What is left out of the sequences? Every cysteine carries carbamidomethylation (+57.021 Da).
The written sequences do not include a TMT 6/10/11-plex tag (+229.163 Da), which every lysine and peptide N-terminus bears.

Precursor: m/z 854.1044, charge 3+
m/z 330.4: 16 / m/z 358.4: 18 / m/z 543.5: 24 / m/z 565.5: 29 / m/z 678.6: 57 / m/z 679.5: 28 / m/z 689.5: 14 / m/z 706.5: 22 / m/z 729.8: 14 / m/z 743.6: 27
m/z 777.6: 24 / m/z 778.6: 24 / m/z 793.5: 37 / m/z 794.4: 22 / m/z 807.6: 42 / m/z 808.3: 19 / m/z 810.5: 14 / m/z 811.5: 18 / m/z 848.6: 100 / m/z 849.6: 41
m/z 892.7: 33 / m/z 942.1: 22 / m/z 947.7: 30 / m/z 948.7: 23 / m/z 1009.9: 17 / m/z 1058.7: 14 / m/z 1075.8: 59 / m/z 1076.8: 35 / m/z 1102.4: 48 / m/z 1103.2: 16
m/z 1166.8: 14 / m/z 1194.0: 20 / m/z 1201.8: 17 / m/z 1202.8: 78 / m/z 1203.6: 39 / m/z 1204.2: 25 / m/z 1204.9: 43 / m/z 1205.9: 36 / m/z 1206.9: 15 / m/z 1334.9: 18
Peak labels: 565.5 (y5); 777.6 (y7 +VI); 848.6 (y8 +A); 947.7 (y9 +V); 1075.8 (y10 +Q); 1204.9 (y11 +E); 1009.9 (y18(2+)); 1102.4 (y20(2+) +GQ); 358.4 (b1 +Q); 543.5 (b3 +GQ); 706.5 (b4 +Y); 793.5 (b5 +S); 743.6 (b11(2+)); 807.6 (b12(2+) +Q); 892.7 (b14(2+) +VA); 942.1 (b15(2+) +V); 1194.0 (b20(2+)); 1058.7 (y10-17); 689.5 (b4-17); 330.4 (a1); 678.6 (y6 or y12(2+)); 794.4 (b5+i); 849.6 (y8+i); 948.7 (y9+i); 1076.8 (y10+i)
Top candidate: QGQYSPMAIEEQVAVIYAGVR, carrying a sodium ion in place of a proton (+21.982 Da) at an undetermined site [strong, 90%]
Protein: ATP synthase F(1) complex subunit alpha, mitochondrial (Atp5f1a, Q03265)
Location: 473-493
Protein's organism: Mus musculus
Neutral mass: 2559.291 Da

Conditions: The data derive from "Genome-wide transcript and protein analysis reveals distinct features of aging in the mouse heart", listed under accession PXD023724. The sample was prepared from Mus musculus. Experimental condition: strain: Diversity Outbred; material: heart; mixed in run: 10 mice of ages 6, 12 and 18 months, both sexes. The proteins had been digested by trypsin. Acquisition details: instrument Orbitrap Fusion, fragmentation CID. The fragment scans are low resolution (about ±0.5 m/z).